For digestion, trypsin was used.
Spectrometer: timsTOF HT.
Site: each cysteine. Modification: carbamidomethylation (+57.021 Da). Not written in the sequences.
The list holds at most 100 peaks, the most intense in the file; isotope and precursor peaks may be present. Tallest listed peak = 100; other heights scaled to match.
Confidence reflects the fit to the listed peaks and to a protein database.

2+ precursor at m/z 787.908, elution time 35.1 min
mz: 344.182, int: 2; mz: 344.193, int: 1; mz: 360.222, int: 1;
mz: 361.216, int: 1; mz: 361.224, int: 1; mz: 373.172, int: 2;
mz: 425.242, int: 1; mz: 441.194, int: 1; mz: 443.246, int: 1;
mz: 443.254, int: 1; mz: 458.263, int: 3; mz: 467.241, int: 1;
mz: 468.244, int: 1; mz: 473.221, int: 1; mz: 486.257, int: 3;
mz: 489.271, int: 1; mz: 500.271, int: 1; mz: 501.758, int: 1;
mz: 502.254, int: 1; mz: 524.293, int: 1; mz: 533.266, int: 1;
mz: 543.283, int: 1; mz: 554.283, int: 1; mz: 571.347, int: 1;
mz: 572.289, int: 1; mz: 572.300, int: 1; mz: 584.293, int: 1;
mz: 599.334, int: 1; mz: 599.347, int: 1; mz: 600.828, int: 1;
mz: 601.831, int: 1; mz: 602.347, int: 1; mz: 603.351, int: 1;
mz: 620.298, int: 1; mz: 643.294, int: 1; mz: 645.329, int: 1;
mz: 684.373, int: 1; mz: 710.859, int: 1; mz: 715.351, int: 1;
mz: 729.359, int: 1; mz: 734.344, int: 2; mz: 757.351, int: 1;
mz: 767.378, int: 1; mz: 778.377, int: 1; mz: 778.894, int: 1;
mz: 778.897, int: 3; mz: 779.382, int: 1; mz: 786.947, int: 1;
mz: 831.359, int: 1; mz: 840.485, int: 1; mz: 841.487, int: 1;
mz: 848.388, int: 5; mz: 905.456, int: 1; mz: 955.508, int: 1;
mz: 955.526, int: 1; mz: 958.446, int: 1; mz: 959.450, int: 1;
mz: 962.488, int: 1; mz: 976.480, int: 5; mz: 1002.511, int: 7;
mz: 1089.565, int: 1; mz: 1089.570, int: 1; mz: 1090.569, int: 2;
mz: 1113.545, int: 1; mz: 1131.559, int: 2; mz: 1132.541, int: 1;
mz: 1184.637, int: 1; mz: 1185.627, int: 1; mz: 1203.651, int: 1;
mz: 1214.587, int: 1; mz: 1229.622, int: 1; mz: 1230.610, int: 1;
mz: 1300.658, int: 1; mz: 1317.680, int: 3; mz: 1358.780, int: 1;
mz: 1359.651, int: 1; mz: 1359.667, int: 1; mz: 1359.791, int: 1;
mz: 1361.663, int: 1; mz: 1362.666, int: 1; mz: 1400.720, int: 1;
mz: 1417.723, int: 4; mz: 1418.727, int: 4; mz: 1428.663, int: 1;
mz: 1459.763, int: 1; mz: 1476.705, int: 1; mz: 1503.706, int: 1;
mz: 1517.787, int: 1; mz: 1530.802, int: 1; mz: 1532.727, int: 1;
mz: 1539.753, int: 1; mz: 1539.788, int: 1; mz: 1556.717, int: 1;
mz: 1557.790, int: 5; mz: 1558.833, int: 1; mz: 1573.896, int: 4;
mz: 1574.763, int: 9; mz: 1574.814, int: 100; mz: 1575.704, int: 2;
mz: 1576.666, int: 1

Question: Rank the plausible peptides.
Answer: GVTDIIKNNSGDSVR
ID confidence: near certain

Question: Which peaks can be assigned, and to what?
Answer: 533.266 (y5+); 620.298 (y6+); 734.344 (y7+); 848.388 (y8+); 976.480 (y9+); 1089.570 (y10+); 1317.680 (y12+); 1418.727 (y13+); 1517.787 (y14+); 373.172 (b4+); 486.257 (b5+); 599.347 (b6+); 955.526 (b9+); 344.193 (y3-NH3+); 831.359 (y8-NH3+); 1184.637 (y11-H2O+); 1300.658 (y12-NH3+); 458.263 (a5+); 571.347 (a6+); 1574.814 (p+)

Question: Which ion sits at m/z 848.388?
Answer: The identity of the m/z 848.388 peak is y8+: the last 8 residues (NNSGDSVR), charge 1+.

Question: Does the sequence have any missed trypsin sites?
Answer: Missed sites: 1, after K7.

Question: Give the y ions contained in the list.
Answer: y5, y6, y7, y8, y9, y10, y12, y13 and y14.